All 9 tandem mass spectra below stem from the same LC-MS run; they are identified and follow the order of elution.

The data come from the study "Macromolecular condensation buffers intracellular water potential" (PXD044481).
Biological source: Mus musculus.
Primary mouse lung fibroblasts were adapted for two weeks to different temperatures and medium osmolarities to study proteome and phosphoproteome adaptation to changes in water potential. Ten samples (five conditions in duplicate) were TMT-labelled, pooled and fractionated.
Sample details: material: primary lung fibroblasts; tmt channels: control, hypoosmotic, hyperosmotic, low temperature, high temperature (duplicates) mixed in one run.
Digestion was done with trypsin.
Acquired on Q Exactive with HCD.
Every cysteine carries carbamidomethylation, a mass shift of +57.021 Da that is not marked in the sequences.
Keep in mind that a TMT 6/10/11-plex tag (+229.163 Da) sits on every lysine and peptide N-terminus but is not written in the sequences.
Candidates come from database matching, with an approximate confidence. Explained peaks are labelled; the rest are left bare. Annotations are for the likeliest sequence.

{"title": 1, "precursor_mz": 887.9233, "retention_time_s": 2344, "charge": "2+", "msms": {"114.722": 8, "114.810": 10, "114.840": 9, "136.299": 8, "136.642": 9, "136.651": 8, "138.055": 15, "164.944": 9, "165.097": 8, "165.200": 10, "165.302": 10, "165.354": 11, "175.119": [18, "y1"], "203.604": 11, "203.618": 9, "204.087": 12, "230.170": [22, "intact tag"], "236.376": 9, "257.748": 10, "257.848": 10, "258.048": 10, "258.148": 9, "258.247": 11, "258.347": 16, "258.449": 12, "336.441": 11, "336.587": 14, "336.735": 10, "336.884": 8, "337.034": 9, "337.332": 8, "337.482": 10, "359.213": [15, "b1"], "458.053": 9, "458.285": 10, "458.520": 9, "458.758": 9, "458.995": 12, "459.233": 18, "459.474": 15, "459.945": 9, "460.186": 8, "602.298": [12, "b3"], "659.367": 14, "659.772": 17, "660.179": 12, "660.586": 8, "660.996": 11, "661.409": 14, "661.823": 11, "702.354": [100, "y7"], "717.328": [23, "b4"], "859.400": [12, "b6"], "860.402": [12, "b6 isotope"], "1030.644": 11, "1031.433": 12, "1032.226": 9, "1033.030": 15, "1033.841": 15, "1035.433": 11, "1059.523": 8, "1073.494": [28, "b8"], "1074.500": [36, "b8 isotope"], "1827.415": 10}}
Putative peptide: EQDDAAVDPSSQAGR [highly likely, 90%]
Monoisotopic mass: 1773.8332 Da | Error: -0.7 ppm | Share of listed intensity explained: 32% | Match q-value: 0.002

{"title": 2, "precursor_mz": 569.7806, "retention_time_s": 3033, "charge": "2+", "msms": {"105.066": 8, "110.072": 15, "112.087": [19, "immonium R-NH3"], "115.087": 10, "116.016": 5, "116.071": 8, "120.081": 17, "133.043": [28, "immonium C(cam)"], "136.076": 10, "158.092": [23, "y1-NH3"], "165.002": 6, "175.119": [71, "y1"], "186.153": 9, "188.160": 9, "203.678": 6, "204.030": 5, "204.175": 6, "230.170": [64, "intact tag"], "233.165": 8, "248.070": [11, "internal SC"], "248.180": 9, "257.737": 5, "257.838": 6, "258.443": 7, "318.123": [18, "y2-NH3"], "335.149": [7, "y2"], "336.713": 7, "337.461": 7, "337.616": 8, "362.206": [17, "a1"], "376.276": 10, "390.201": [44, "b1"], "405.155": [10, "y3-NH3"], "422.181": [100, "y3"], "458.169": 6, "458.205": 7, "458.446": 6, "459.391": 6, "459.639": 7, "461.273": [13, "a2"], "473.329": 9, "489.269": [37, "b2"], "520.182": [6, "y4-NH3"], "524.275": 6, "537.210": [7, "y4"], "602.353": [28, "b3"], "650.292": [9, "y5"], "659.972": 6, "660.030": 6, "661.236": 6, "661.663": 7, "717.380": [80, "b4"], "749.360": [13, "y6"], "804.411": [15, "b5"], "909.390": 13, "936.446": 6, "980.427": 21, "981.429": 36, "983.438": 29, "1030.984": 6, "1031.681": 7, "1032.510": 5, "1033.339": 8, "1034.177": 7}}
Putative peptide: CVLDSCR [almost certain, 99%]
Monoisotopic mass: 1137.5474 Da | Error: -0.6 ppm | Share of listed intensity explained: 61% | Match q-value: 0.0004

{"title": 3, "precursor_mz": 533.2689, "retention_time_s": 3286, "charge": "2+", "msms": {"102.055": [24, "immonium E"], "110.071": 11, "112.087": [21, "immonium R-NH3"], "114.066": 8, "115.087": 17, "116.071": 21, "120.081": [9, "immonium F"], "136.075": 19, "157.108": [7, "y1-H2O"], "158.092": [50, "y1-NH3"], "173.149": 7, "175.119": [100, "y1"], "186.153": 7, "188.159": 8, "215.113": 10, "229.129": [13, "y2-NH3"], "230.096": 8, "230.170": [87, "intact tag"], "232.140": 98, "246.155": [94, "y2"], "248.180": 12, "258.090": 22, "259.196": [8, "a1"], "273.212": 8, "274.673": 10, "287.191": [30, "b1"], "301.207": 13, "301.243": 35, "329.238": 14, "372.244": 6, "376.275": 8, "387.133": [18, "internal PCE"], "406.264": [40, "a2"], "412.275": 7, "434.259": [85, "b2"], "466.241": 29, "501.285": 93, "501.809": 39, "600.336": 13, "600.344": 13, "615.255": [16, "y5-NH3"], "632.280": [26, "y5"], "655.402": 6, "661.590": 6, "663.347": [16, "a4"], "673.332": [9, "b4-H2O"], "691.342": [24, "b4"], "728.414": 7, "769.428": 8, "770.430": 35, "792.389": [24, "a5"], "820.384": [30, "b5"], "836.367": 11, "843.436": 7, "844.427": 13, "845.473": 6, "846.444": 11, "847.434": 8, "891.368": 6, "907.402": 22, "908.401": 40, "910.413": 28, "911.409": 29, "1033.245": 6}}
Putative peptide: GFPCEAR [almost certain, 99%]
Monoisotopic mass: 1064.5276 Da | Error: -4.1 ppm | Share of listed intensity explained: 48% | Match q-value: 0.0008

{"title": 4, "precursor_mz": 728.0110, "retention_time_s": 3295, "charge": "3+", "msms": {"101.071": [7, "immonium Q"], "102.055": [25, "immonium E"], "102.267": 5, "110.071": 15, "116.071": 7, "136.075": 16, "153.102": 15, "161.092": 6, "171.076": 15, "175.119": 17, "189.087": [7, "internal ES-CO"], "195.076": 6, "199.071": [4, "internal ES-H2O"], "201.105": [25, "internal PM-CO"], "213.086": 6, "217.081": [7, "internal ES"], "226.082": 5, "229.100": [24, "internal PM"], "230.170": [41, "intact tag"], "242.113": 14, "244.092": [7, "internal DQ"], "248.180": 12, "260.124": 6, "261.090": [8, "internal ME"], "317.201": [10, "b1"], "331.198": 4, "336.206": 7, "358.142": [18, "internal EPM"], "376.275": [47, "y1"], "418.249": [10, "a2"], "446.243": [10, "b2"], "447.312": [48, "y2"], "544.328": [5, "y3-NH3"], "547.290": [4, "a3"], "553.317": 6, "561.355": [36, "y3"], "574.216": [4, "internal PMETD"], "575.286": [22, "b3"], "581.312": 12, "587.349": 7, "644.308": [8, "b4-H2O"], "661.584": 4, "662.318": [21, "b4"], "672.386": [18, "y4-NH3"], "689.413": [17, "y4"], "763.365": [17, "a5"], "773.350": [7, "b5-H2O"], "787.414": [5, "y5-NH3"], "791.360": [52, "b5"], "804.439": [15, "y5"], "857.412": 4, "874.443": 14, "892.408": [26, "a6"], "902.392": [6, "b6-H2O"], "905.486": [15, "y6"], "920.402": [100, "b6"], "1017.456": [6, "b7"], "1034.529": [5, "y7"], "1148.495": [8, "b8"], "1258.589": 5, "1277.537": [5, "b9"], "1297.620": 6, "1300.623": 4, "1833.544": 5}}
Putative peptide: SEESEEPMETDQNAK [almost certain, 99%]
Monoisotopic mass: 2181.0149 Da | Error: -1.7 ppm | Share of listed intensity explained: 76% | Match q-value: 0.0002

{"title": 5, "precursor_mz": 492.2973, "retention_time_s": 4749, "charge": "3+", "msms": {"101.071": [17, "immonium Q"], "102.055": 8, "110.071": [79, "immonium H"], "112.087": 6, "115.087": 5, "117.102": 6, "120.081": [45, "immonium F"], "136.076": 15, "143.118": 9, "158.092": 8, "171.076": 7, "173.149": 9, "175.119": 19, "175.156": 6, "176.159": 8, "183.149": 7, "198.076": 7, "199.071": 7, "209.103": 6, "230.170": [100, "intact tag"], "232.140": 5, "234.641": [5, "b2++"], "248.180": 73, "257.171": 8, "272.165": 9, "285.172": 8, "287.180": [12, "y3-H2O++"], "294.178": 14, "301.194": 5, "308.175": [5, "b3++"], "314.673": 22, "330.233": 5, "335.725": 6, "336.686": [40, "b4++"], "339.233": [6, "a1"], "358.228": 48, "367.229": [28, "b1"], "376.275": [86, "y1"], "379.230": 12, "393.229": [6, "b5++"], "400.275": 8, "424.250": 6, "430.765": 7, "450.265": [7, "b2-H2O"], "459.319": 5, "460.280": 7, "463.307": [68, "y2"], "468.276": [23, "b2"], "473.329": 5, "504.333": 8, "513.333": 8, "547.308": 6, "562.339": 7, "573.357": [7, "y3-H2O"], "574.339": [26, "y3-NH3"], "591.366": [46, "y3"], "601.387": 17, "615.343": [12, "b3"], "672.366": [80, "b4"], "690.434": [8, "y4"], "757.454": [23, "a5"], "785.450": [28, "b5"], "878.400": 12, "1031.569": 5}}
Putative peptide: HTFGLVQSK [almost certain, 99%]
Monoisotopic mass: 1473.8709 Da | Error: -0.6 ppm | Share of listed intensity explained: 63% | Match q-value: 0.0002

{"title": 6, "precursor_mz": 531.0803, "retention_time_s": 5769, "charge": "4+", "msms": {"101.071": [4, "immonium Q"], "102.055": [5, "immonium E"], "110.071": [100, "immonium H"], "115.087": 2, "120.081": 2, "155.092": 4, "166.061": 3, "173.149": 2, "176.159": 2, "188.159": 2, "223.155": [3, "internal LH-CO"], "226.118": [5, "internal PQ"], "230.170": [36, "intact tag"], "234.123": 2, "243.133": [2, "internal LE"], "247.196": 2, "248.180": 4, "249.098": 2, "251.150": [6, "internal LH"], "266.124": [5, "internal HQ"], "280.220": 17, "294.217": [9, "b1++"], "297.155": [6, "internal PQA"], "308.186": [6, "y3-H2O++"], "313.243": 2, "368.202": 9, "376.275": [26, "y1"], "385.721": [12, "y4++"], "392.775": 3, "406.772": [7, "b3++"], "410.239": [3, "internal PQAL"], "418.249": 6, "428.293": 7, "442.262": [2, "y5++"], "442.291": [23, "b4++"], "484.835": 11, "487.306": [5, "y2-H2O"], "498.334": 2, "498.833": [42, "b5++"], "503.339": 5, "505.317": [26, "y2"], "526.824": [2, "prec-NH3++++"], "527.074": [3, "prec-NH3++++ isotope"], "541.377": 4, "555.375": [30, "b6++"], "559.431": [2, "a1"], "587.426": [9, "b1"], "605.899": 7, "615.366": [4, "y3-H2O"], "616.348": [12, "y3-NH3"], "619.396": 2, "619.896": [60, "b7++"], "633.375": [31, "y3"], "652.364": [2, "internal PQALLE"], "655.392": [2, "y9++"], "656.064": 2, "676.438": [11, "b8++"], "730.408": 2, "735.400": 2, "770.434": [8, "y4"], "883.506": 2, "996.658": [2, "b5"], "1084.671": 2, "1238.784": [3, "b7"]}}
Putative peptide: KPQALLELHQEK [almost certain, 99%]
Monoisotopic mass: 2120.2926 Da | Error: -0.2 ppm | Share of listed intensity explained: 83% | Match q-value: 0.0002

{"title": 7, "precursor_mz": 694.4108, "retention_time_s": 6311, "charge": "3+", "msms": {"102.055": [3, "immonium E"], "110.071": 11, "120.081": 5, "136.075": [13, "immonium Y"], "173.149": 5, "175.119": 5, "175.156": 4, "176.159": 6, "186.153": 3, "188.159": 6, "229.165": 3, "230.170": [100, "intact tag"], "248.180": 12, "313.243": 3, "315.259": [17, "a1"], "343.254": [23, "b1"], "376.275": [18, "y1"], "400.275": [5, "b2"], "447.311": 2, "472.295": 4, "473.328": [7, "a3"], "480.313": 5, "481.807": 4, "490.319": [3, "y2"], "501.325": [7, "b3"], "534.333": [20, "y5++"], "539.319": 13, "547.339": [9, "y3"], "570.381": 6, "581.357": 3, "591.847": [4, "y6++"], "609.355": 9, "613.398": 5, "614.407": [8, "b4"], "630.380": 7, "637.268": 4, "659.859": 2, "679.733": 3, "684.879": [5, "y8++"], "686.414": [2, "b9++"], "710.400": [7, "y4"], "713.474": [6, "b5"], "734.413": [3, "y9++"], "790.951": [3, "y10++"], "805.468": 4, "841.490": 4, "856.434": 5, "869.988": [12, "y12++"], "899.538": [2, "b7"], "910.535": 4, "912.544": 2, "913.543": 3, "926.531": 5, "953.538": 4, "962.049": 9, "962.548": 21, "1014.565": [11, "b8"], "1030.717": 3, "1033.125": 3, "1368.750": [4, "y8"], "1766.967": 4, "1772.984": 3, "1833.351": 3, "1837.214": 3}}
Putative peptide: IGTLVGEDKYGNK [almost certain, 99%]
Monoisotopic mass: 2080.2137 Da | Error: -1.5 ppm | Share of listed intensity explained: 59% | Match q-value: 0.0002

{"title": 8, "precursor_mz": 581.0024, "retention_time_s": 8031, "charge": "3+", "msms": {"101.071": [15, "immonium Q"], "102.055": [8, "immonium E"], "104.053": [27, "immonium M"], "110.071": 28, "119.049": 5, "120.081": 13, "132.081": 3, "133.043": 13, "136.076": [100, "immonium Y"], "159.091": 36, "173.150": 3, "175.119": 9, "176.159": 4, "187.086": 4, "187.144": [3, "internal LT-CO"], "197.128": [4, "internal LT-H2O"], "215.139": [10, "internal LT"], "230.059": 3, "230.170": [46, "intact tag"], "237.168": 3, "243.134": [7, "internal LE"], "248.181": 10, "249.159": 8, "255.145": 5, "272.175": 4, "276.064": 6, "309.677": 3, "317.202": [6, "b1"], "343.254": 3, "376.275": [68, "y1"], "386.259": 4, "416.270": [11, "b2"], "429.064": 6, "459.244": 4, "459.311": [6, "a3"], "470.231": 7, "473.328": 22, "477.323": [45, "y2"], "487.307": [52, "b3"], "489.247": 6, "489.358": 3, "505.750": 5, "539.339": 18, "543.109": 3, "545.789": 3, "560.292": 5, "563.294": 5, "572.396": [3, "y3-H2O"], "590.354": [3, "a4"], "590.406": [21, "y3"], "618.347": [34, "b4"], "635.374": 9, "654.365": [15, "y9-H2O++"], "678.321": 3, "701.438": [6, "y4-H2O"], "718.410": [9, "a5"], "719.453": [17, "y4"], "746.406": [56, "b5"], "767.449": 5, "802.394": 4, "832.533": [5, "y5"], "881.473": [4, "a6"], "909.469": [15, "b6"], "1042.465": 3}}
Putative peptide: SVAMQYLELTK [almost certain, 99%]
Monoisotopic mass: 1739.9897 Da | Error: -2.5 ppm | Share of listed intensity explained: 68% | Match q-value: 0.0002

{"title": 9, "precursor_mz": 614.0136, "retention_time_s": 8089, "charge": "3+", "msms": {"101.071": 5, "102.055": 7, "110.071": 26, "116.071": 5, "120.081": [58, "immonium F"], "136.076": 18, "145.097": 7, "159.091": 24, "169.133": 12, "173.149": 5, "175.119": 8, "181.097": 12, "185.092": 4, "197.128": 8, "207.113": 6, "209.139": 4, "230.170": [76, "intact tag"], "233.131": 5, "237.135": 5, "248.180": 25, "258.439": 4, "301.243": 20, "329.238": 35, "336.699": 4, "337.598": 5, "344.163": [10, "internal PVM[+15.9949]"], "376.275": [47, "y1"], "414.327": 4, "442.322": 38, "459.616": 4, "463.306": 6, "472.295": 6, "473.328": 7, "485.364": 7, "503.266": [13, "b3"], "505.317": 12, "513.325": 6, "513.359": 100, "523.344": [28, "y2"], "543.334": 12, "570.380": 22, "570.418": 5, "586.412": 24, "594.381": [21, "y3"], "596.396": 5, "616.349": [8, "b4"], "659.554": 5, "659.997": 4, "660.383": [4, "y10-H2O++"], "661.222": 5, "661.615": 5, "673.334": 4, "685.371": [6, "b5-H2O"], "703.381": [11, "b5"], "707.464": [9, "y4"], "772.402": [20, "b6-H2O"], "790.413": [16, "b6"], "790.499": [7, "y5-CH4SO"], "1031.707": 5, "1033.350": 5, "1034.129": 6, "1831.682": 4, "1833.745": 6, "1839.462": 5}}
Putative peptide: DASLSSPVM[+15.9949]LAFK [almost certain, 99%]
Monoisotopic mass: 1839.0218 Da | Error: -1.5 ppm | Share of listed intensity explained: 37% | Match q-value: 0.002